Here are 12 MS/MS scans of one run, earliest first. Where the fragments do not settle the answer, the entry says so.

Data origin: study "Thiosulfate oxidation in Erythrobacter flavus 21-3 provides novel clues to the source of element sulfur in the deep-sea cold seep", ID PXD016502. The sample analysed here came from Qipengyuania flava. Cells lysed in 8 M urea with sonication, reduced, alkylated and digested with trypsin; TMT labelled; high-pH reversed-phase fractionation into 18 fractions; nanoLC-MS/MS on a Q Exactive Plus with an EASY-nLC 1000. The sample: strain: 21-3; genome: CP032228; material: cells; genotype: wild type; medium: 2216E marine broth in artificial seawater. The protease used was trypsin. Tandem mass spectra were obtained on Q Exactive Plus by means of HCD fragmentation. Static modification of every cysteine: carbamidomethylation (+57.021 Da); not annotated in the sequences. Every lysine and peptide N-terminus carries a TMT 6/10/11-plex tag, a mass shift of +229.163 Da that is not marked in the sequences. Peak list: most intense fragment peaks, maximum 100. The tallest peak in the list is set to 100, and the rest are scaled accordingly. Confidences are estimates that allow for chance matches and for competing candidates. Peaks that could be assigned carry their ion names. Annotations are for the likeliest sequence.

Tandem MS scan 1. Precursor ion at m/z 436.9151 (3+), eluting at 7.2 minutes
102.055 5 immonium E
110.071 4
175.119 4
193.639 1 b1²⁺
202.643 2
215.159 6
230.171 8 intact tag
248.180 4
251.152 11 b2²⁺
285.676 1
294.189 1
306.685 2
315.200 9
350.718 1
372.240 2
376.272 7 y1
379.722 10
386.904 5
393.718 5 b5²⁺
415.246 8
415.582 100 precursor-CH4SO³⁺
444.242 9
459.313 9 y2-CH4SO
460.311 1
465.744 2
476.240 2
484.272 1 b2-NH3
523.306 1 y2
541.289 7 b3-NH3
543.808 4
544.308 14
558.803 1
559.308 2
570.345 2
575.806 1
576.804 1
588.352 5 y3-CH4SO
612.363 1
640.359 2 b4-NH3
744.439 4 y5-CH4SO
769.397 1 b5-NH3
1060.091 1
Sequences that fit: {"RDGVEM[+15.9949]K": "60%"}
Observed mass: 1307.723 Da

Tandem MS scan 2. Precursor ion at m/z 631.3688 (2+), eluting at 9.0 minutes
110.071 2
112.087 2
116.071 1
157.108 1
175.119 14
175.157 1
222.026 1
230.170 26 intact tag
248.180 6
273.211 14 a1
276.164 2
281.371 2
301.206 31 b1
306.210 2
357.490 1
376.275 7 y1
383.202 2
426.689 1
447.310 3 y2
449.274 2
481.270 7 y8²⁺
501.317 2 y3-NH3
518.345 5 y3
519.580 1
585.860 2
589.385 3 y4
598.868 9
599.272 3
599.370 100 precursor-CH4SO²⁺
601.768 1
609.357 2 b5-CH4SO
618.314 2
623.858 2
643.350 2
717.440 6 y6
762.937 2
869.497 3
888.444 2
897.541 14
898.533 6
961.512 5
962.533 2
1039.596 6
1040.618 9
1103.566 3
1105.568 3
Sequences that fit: {"APM[+15.9949]GAAAAK": "85%"}
PTMs: oxidation on M3
Calculated monoisotopic mass: 1260.7266 Da
Bonds covered: 6 of 8
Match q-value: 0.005
Observed mass: 1260.723 Da

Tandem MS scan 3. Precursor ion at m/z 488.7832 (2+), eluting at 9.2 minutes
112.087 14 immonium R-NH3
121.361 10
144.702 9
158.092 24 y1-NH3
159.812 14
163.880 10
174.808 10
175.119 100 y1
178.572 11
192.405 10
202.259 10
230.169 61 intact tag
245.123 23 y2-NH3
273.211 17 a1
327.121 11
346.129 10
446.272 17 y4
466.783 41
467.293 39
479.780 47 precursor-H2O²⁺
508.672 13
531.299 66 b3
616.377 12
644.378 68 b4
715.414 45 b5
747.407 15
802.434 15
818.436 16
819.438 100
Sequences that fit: {"ATELASR": "65%"}
Observed mass: 975.552 Da

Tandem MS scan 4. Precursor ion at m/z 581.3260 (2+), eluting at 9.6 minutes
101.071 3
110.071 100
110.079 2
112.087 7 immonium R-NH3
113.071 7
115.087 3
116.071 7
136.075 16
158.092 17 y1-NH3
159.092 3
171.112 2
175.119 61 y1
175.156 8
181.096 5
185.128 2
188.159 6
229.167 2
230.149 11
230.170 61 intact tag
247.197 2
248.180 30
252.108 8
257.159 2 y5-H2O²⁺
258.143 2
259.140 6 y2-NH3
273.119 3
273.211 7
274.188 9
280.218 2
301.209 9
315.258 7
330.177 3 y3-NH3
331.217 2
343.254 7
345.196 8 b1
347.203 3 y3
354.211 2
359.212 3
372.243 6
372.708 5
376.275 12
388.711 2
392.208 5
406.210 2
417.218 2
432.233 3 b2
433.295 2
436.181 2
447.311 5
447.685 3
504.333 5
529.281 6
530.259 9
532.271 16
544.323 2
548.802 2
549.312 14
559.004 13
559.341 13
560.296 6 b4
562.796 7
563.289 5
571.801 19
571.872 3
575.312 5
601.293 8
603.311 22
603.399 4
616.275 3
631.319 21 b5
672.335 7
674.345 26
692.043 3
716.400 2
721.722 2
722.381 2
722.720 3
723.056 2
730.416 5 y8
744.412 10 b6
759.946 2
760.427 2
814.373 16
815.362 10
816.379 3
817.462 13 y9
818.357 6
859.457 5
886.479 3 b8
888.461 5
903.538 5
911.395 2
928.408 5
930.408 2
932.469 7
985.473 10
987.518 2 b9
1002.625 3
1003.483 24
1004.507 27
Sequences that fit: {"DSGAAIAATR": "90%"}
PTMs: only the fixed ones
Calculated monoisotopic mass: 1160.6352 Da
Bonds covered: 8 of 9
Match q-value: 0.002
Observed mass: 1160.637 Da
Probable second peptide in the scan: AACAAHNPTYYDR/3 at m/z 580.28, with b2 372.24, b3 532.27, b4 603.31, y4 616.28, b5 674.35, y6 814.37, y7 928.41

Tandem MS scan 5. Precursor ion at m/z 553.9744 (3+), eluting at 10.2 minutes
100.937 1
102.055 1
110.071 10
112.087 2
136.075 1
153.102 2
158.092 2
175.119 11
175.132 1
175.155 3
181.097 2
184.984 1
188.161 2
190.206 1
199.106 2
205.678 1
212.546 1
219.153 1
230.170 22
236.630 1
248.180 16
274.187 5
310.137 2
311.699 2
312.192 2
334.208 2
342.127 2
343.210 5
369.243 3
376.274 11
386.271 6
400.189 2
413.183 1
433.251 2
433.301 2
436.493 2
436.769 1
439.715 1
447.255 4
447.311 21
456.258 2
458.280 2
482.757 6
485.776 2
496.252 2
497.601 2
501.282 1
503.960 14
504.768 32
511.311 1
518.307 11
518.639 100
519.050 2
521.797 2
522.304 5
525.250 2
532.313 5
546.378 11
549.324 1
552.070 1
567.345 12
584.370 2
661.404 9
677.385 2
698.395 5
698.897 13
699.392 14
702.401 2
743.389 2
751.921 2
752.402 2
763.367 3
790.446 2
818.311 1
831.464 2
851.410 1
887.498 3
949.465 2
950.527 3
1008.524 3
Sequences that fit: unidentified
Observed mass: 1658.901 Da

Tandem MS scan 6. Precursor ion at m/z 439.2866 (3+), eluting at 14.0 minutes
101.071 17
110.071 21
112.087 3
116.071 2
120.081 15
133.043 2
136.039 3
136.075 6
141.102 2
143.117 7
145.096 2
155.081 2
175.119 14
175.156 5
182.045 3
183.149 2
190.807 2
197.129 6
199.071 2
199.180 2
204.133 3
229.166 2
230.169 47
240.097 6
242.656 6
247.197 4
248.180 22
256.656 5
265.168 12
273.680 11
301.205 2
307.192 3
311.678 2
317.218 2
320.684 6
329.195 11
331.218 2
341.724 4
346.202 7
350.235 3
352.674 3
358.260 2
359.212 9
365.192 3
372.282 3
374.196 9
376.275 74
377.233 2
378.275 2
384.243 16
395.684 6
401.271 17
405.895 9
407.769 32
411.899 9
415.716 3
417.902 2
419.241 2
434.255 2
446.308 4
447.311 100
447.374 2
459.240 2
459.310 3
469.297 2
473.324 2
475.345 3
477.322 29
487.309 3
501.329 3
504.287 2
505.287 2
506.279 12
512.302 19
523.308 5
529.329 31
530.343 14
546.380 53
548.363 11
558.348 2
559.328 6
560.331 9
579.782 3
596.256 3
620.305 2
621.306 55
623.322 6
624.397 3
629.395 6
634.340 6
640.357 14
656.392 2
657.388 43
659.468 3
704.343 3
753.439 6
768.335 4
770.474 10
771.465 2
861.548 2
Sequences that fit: no reliable match
Observed mass: 1314.838 Da

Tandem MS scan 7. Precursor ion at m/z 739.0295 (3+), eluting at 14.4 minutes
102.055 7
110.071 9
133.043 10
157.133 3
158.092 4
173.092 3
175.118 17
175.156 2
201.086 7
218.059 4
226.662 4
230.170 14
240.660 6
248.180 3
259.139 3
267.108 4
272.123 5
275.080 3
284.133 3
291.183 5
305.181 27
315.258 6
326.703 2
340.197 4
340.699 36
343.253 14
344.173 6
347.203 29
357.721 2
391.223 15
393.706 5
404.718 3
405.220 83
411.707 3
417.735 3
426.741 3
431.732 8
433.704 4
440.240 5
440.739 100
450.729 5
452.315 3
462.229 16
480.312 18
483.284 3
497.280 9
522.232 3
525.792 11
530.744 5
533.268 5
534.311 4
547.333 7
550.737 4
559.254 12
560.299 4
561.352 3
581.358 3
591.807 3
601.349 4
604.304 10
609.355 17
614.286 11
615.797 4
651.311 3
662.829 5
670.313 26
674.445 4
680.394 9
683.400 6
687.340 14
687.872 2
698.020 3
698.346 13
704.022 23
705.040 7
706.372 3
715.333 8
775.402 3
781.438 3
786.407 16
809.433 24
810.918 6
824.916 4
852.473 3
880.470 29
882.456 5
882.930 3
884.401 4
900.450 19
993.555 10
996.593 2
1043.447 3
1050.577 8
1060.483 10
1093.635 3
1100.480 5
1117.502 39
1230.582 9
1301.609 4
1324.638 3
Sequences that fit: no peptide assigned
Observed mass: 2214.067 Da

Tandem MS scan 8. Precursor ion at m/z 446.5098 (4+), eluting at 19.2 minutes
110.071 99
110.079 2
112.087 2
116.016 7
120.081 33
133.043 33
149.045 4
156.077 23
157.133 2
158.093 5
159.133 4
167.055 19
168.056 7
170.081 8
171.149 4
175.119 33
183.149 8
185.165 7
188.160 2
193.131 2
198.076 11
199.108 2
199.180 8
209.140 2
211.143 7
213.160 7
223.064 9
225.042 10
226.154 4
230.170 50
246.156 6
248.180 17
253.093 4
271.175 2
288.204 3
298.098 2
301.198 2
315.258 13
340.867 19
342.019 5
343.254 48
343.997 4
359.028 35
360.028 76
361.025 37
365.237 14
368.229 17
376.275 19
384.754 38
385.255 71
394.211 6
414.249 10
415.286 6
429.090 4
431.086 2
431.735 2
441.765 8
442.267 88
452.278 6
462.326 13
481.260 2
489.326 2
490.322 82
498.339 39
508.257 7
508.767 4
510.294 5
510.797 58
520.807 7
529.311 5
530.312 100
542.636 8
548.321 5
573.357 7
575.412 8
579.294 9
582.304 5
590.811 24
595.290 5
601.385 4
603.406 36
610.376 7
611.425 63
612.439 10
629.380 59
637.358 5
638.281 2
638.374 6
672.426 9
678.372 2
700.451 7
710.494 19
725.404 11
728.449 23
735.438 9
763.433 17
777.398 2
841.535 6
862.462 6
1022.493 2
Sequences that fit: unidentified
Observed mass: 1782.010 Da

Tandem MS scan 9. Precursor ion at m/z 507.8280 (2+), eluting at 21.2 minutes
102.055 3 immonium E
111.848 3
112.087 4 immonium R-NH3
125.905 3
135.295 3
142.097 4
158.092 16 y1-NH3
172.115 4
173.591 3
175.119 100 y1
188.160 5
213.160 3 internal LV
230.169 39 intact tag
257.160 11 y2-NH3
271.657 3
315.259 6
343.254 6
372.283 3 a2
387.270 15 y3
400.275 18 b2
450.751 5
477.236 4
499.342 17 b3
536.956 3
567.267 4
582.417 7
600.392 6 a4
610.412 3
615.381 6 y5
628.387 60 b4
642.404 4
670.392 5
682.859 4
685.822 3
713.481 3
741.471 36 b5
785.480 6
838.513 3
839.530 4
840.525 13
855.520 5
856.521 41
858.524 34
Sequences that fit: {"GLVELVR": "55%"}
Observed mass: 1013.641 Da

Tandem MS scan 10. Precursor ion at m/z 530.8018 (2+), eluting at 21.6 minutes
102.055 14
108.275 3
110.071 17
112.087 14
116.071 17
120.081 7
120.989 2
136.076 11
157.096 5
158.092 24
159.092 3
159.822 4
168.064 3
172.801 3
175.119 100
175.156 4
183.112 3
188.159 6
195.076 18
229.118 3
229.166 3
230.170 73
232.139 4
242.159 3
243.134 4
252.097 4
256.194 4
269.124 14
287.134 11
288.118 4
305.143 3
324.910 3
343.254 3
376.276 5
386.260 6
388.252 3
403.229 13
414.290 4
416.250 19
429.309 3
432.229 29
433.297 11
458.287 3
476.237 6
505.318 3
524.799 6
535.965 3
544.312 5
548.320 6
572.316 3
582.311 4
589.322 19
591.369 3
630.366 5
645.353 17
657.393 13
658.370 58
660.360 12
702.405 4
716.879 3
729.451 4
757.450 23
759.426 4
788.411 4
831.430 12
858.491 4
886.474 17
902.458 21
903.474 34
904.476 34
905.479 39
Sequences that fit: not identified
Observed mass: 1059.589 Da

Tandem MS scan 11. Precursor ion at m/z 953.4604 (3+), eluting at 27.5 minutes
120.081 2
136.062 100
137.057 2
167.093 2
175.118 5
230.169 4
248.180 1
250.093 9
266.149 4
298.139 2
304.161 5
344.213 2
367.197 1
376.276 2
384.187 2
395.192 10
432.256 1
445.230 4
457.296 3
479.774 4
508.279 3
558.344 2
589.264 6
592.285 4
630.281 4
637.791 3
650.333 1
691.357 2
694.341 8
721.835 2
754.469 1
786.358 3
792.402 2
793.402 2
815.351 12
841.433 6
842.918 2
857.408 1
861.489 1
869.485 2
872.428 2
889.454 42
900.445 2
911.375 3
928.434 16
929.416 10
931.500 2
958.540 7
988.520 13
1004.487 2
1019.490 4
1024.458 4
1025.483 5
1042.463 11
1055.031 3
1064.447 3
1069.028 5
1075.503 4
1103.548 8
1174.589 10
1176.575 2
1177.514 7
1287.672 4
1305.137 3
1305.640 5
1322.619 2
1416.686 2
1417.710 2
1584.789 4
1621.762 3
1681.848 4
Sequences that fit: unassigned
Observed mass: 2857.359 Da

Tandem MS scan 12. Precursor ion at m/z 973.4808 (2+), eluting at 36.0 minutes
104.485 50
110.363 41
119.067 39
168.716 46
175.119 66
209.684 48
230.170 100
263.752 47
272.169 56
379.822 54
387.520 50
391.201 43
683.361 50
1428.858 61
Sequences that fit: none found
Observed mass: 1944.947 Da